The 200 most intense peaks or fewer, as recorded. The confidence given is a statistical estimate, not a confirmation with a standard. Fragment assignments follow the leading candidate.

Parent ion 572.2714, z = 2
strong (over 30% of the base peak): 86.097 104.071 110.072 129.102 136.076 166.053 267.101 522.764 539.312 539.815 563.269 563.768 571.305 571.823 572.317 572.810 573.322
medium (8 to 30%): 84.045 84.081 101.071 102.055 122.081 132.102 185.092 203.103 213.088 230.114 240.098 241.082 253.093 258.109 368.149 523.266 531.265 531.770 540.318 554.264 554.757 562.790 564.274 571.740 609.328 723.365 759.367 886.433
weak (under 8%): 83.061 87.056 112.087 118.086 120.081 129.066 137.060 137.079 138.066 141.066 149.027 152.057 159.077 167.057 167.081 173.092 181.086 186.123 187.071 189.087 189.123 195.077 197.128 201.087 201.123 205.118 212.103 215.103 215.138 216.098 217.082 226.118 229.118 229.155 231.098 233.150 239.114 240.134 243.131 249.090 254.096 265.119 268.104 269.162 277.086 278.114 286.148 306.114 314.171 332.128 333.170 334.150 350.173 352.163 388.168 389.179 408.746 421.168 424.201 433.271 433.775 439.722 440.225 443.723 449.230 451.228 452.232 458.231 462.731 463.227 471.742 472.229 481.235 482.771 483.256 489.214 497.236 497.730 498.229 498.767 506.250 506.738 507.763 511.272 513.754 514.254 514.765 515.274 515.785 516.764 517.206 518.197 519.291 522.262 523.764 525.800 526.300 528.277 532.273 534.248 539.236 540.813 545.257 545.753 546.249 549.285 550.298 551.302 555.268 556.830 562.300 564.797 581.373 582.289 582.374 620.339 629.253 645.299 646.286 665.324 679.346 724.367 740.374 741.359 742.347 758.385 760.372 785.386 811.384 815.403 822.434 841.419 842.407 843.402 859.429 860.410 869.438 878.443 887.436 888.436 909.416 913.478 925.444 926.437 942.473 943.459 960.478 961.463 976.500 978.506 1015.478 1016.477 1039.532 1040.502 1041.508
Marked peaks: p-H2O^2 563.269, y1 166.053, immonium Y 136.076, p-H2O^2+i 563.768, y2 267.101, immonium L/I 86.097, immonium K-NH3 84.081, y7 886.433, p-H2O^2+2i 564.274, immonium E-H2O 84.045, a2 230.114, a1 101.071, y6 723.365, b2-H2O 240.098, b2 258.109, y5 609.328, immonium E 102.055, b2-NH3 241.082, y2-CH4SO 203.103, b6-NH3 759.367, y3 368.149, y7+i 887.436, y2-H2O 249.090, y4 481.235, y4-H2O 463.227, y8 1015.478, b7-NH3 860.410, b4-H2O 517.206, b5-H2O 645.299, y6+i 724.367, b7-H2O 859.429, internal YNKL 519.291, y7+2i 888.436, immonium Y+i 137.079, y1+i 167.057, y7-CH4SO 822.434, y8+i 1016.477, immonium N 87.056, b6-H2O 758.385, b3 421.168, b6-NH3+i 760.372, b8-NH3 961.463, y7^2 443.723, b5-NH3 646.286, y2+i 268.104, b8-H2O 960.478
Ranked matches:
1) QEYNKLTTM(ox) - near certain
Modifications: oxidation on M9 | Chemical formula: C48H78N12O18S | Calculated mass: 1142.5278 Da | Mass error: +0.4 ppm | Share of listed intensity explained: 33% | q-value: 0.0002 | From protein: Centrosomal protein of 57 kDa (CEP57, Q86XR8) | Organism: Homo sapiens | Precursor neutral mass: 1142.528 Da | Order not shown by the fragments: none

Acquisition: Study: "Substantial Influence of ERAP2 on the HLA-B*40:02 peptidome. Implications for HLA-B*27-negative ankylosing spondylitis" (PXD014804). Biological source: Homo sapiens. Sample details: strain: HMy2.C1R transfected with HLA-B*40:02; material: B lymphoblastoid cells; extract: HLA class I-bound peptides (W6/32 immunoaffinity, acid elution). The peptides were measured without protease digestion. Setup: Q Exactive, HCD.